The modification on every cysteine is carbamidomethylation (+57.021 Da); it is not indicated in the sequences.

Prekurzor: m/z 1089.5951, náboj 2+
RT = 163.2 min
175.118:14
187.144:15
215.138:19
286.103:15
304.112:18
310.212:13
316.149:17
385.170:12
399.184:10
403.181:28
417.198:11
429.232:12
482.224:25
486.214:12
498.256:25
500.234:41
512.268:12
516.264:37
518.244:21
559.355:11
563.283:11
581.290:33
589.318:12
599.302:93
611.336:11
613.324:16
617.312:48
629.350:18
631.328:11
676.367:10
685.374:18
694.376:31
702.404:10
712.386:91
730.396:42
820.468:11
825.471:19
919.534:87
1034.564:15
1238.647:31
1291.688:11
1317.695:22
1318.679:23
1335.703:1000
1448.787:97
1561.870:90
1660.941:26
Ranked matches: {"TLSSEVLIPGFDVNFGTILR": 0.99}
Mods: none
Chemical formula: C100H160N24O30
Monoisotopic mass: 2177.1732 Da
Error: +1.1 ppm
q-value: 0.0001
Precursor neutral mass: 2177.176 Da
Order taken from the database: T1-L2, S3-E5, G10-F11, N14-F15, G16-L19
Fragment assignments:
175.118:14 <y1>
187.144:15 <a2>
215.138:19 <b2>
286.103:15 <internal-SSE-H2O>
304.112:18 <internal-SSE>
310.212:13 <none>
316.149:17 <internal-SEV>
385.170:12 <none>
399.184:10 <none>
403.181:28 <internal-SSEV>
417.198:11 <internal-LSSE>
429.232:12 <internal-SEVL>
482.224:25 <none>
486.214:12 <none>
498.256:25 <none>
500.234:41 <b5-H2O>
512.268:12 <none>
516.264:37 <none>
518.244:21 <b5>
559.355:11 <y5>
563.283:11 <none>
581.290:33 <none>
589.318:12 <a6>
599.302:93 <b6-H2O>
611.336:11 <none>
613.324:16 <none>
617.312:48 <b6>
629.350:18 <none>
631.328:11 <none>
676.367:10 <none>
685.374:18 <none>
694.376:31 <none>
702.404:10 <a7>
712.386:91 <b7-H2O>
730.396:42 <b7>
820.468:11 <y7>
825.471:19 <b8-H2O>
919.534:87 <y8>
1034.564:15 <y9>
1238.647:31 <y11>
1291.688:11 <none>
1317.695:22 <y12-H2O>
1318.679:23 <y12-NH3>
1335.703:1000 <y12>
1448.787:97 <y13>
1561.870:90 <y14>
1660.941:26 <y15>

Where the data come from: Proteins were digested with trypsin. The spectra were recorded on Q Exactive Plus.